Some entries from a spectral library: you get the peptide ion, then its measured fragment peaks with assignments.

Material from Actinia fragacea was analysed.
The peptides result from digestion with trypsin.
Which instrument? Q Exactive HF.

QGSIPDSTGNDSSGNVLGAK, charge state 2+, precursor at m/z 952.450
1780.757;114
1675.599;229
1674.623;219
1561.565;152
1518.703;999 y16
1500.688;106 y16-H2O
1306.625;142 y14
1214.281;107
1210.461;162
1177.530;118
1118.545;155 y12
1109.414;149
1106.039;273
1096.430;120
1062.467;145
961.417;217
947.476;113 y10
943.443;210 prec-H2O^2
919.014;102
858.330;187
848.336;168
832.449;126 y9
831.330;116
828.800;133
780.793;128
760.348;168
759.857;501 y16^2
745.414;161 y8
620.250;169
569.257;115
566.208;118
548.179;170
465.160;266
458.188;157 internal PDSTG
406.159;143
401.112;300
373.114;125
372.164;127
368.192;351 b4-H2O
366.455;103
358.210;124
350.134;221
341.182;112
340.834;99
319.536;95
279.096;118
277.118;122
276.156;193
275.172;190 y3
273.119;390 b3
272.069;137
255.108;382 b3-H2O
238.082;146
229.154;113
223.799;98
217.082;159
213.087;163
204.086;136
200.786;92
187.072;102
186.087;169 b2
168.065;112
147.113;184 y1
144.261;89
140.047;118
138.055;113
136.075;882
129.102;136 y1-H2O
116.071;582
110.071;133
ID confidence: 99%

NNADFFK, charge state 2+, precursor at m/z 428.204
759.415;86
751.339;39
741.352;89 y6
734.312;76
724.328;83 y6-NH3
707.294;33
706.318;40
686.384;36
658.367;76
657.354;34
642.320;70
627.311;286 y5
556.275;280 y4
538.266;72 y4-H2O
512.321;35
498.338;37
482.272;47
458.164;34
454.302;43
450.235;35
441.248;484 y3
411.177;55
402.665;33
402.172;39
385.254;33
381.657;34
381.104;82
376.172;35
372.652;42
359.027;626
354.177;37
354.155;315
353.665;33
341.018;51
339.093;72
334.139;72 internal ADF
325.186;37
318.178;38
315.165;43
311.098;66
309.119;40
301.114;37 internal NAD
294.199;41
294.181;512 y2
293.087;42
283.103;78 b3-NH3
276.170;57 y2-H2O
272.172;43
267.149;98
266.076;178
263.102;66
258.144;44
256.093;51
255.145;45
246.156;45
239.066;41
238.082;124
235.119;40
235.107;50
229.092;137 b2
227.103;48
226.119;38
224.066;74
218.149;41
215.138;67
212.103;40
212.066;217 b2-NH3
201.123;66
201.098;53 a2
199.108;42
197.128;51
196.071;69
195.040;117
186.123;37
186.087;64
184.071;205
175.119;137
173.129;111
171.113;95
171.076;32
170.056;47
167.055;92
167.045;67
159.092;51
158.092;35
155.081;79
147.112;673 y1
143.118;131
142.061;50
141.102;32
141.066;52
136.075;239
133.043;64
130.086;360 y1-NH3
129.102;655 y1-H2O
127.087;35
120.081;999 imm(F)
110.071;164
102.055;74
101.071;44
ID confidence: 99%

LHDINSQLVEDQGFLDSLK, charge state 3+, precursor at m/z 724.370
1262.514;332
1250.612;281 y11
1201.596;115
1184.575;90
1175.630;110
1151.549;913 y10
1147.479;274
1141.605;115
1134.540;156 y10-H2O M+1
1133.546;126 y10-H2O
1030.517;105
1028.579;167
1027.568;150
1022.510;415 y9
1020.535;152 b9
984.424;115
970.544;275
921.475;779 b8
907.479;181 y8
904.443;176 b8-NH3
890.455;229 y8-NH3
874.496;108
868.436;92
852.427;141
851.292;85
808.389;999 b7
790.376;227 b7-H2O
779.426;544 y7
759.454;204
740.362;133
734.876;91
722.404;150 y6
703.389;172
680.333;138 b6
662.318;116 b6-H2O
658.334;81
646.372;792
593.298;342 b5
575.335;237 y5
563.177;130
533.289;491
531.221;87
499.298;129
488.283;259
485.777;191
479.258;142 b4
462.253;281 y4
461.241;145 b8^2
445.237;87 y8-H2O^2
434.221;228
404.699;156 b7^2
395.693;196 b7-H2O^2
386.181;85
366.175;245 b3
361.566;78
349.184;169
347.226;182 y3
340.671;146 b6^2
340.178;185
319.196;189
285.085;184
284.124;102
282.217;76
276.133;120
260.197;88 y2
255.156;76
251.149;242 b2
248.159;121
245.373;91
244.092;118 internal DQ
229.117;213 internal DI
227.065;111
216.097;157 internal SQ
213.159;85 internal LV
212.101;100
209.852;570
201.122;171 internal SL
191.372;73
185.164;86 internal LV-CO
173.128;91 internal SL-CO
159.091;331
147.112;327 y1
141.412;67
138.717;81
136.075;257
133.060;119
131.728;73
130.085;124 y1-NH3
130.065;184
129.102;504 y1-H2O
120.080;562 imm(F)
114.478;85
110.071;186 imm(H)
104.718;93
102.055;157 imm(E)
101.071;144 imm(Q)
ID confidence: 99%